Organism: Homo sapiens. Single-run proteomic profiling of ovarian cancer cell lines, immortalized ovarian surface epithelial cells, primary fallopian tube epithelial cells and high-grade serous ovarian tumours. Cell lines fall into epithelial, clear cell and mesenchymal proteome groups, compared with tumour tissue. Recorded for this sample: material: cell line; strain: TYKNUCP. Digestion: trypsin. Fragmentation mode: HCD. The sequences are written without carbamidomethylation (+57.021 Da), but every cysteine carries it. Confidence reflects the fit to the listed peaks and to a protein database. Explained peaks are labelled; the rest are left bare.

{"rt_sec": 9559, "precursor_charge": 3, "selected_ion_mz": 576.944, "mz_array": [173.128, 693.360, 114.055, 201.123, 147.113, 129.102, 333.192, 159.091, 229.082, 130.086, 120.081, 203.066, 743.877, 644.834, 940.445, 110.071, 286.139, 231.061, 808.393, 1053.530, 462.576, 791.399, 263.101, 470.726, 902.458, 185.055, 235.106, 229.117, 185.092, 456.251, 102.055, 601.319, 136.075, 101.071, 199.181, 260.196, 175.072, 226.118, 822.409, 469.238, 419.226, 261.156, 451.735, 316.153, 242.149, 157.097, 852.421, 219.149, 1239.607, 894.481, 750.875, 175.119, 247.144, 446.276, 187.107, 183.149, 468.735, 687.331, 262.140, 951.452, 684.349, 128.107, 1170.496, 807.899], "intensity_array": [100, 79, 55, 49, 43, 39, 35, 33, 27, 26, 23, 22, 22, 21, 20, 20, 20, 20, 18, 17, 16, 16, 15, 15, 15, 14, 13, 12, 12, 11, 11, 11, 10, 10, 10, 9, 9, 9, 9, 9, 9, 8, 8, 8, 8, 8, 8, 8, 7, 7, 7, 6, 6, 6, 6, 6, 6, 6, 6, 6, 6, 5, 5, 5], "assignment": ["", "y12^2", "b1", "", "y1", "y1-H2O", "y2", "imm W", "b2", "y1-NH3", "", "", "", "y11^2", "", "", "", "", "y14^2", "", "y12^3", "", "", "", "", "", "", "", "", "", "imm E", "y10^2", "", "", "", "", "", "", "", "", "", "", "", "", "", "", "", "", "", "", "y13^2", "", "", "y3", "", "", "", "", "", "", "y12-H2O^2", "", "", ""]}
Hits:
* [Acetyl]-ADDPSAADRNVEIWK (99%)
Chemical formula: C74H113N21O27
Bond coverage: 8 of 14
Taxon: Homo sapiens